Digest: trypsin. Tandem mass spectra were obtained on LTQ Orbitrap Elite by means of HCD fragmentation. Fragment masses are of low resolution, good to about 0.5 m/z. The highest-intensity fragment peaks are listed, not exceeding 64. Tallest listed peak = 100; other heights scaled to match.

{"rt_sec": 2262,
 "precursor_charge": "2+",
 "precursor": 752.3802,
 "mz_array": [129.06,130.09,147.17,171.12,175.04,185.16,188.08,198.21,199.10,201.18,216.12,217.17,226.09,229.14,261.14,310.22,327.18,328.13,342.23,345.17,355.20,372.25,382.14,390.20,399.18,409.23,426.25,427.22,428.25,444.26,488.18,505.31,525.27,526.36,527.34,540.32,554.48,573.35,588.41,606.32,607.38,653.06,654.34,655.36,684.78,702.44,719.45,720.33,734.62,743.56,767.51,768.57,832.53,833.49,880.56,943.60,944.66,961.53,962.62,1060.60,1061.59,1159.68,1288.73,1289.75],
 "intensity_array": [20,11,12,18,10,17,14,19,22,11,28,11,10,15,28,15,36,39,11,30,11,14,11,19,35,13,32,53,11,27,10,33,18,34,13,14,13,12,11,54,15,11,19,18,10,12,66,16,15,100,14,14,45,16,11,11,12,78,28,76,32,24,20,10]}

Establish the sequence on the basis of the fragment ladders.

The precursor, m/z 752.3802 with charge state 2+, has neutral mass 1502.746 Da.

Stepping through the y ions from the C-terminus, beginning from water plus a proton (19.018):
y1 147.17: +128.15 = K/Q
y2 261.14: +113.97 = N
y3 390.20: +129.06 = E
y4 505.31: +115.11 = D
y5 606.32: +101.01 = T
y6 719.45: +113.13 = L/I
y7 832.53: +113.08 = L/I
y8 961.53: +129.00 = E
y9 1060.60: +99.07 = V
y10 1159.68: +99.08 = V
y11 1288.73: +129.05 = E
Subtracting the last y ion from MH+: 215.02 = a gap, perhaps K/Q + S, or N + T

b ions: N-terminus first, starting mass one proton (1.007):
b2 216.12: +215.11 = a gap, perhaps K/Q + S, or N + T
b3 345.17: +129.05 = E
b4 444.26: +99.09 = V

That gives (215.11 Da)EVVELLTDEN(K/Q); these steps do not settle the rest. L is written for L/I.

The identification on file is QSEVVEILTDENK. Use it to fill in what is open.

215.11 = QS (calculated 215.091)
Peptide mass: 1502.746 Da (calculated).

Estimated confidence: confident, 99%
Interpreted peaks: 129.06 [y1-H2O], 147.17 [y1], 188.08 [a2], 198.21 [b2-H2O], 199.10 [b2-NH3], 216.12 [b2], 261.14 [y2], 327.18 [b3-H2O], 328.13 [b3-NH3], 345.17 [b3], 372.25 [y3-H2O], 390.20 [y3], 426.25 [b4-H2O], 427.22 [b4-NH3], 428.25 [b4-NH3 isotope], 444.26 [b4], 505.31 [y4], 525.27 [b5-H2O], 526.36 [b5-NH3], 527.34 [b5-NH3 isotope], 588.41 [y5-H2O], 606.32 [y5], 607.38 [y5 isotope], 654.34 [b6-H2O], 719.45 [y6], 720.33 [y6 isotope], 743.56 [precursor-H2O^2], 767.51 [b7-H2O], 832.53 [y7], 833.49 [y7 isotope], 880.56 [b8-H2O], 961.53 [y8], 962.62 [y8 isotope], 1060.60 [y9], 1061.59 [y9 isotope], 1159.68 [y10], 1288.73 [y11], 1289.75 [y11 isotope]